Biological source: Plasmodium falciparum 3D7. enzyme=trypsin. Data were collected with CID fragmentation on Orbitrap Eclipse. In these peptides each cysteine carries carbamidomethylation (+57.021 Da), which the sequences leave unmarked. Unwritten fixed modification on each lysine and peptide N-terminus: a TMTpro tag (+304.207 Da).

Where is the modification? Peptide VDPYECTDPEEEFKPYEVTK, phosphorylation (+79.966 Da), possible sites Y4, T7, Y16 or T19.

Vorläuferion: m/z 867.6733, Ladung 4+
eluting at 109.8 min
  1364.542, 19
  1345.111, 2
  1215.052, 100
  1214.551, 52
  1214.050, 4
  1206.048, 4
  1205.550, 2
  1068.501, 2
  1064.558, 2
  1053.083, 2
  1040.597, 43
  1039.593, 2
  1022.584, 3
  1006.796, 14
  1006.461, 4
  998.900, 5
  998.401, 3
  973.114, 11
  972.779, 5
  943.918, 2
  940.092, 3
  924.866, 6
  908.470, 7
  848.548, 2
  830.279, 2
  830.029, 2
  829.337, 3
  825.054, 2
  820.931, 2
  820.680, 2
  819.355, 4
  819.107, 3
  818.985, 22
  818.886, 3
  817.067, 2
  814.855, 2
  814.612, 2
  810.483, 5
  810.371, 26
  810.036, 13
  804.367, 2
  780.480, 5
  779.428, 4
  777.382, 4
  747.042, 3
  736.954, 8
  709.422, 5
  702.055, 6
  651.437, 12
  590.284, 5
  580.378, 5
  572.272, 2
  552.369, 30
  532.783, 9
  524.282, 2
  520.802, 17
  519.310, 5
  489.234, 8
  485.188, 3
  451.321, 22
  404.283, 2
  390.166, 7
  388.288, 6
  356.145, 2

Evidence: b4 at 779.428, b5 at 908.470 and b6 at 1068.501. Fits T7. Does not fit Y4. y6 at 1040.597, b14 2+ at 1214.551 and b8 at 1364.542 can be explained by T7 but not by Y16. Putting the modification on T7 matches y2 at 552.369, y6 at 1040.597 and b14 2+ at 1214.551; putting it on T19 does not. VDPYECT(+79.97)DPEEEFKPYEVTK, with T7 as the site.

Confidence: 99%
Assigned peaks: [(451.321, "y1"), (552.369, "y2"), (651.437, "y3"), (780.480, "y4"), (1040.597, "y6"), (520.802, "y6 2+"), (736.954, "y7 2+"), (810.483, "y8 2+"), (702.055, "y12 3+"), (404.283, "b1"), (519.310, "b2"), (779.428, "b4"), (908.470, "b5"), (1068.501, "b6"), (1364.542, "b8"), (1214.551, "b14 2+"), (1022.584, "y6-H2O"), (1205.550, "b14-H2O 2+"), (1206.048, "b14-NH3 2+"), (356.145, "internal PEE"), (390.166, "internal PYE"), (485.188, "internal PEEE"), (489.234, "internal PYEV"), (580.378, "internal FK"), (590.284, "internal PYEVT"), (709.422, "internal EFK"), (1064.558, "internal PEEEFK"), (1215.052, "b14 2+ 13C")]